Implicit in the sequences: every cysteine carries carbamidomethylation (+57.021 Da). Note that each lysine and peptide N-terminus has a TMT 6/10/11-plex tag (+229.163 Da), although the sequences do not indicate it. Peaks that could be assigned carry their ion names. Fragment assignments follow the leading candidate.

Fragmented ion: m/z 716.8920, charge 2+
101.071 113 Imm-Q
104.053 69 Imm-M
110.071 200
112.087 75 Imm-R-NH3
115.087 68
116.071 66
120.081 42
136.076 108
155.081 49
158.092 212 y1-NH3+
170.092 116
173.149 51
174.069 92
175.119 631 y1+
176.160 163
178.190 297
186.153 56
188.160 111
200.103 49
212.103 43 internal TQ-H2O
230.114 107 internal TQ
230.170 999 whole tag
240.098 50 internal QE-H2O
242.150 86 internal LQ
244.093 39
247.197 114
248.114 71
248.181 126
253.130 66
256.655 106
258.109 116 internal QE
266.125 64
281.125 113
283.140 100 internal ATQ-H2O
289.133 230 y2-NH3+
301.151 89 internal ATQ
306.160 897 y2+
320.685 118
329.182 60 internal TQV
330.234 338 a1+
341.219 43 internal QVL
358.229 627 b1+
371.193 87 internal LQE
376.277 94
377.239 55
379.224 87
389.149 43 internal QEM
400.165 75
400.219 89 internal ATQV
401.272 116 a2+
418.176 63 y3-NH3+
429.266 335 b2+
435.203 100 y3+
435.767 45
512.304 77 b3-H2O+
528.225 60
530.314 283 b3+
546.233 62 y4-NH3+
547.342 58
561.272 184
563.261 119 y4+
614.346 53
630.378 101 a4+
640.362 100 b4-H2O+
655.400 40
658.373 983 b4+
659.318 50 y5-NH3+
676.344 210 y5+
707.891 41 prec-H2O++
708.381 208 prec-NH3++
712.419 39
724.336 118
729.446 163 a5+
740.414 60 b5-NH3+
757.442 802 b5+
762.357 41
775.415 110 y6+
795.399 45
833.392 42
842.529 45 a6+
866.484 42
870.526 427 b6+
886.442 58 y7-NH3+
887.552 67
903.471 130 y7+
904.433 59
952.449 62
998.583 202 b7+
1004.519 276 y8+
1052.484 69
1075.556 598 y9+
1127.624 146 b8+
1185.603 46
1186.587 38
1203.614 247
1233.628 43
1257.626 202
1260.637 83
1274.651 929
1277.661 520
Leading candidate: QATQVLQEMR (prob. 0.99)
Modifications: only the fixed ones | Precursor error: -0.9 ppm | Share of listed intensity explained: 66% | Species: Homo sapiens | Residues the ladder does not order: none

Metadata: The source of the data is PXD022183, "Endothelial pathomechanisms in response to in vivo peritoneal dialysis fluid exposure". The specimen is from Homo sapiens. The protease here was trypsin. Acquisition details: instrument Q Exactive, fragmentation HCD.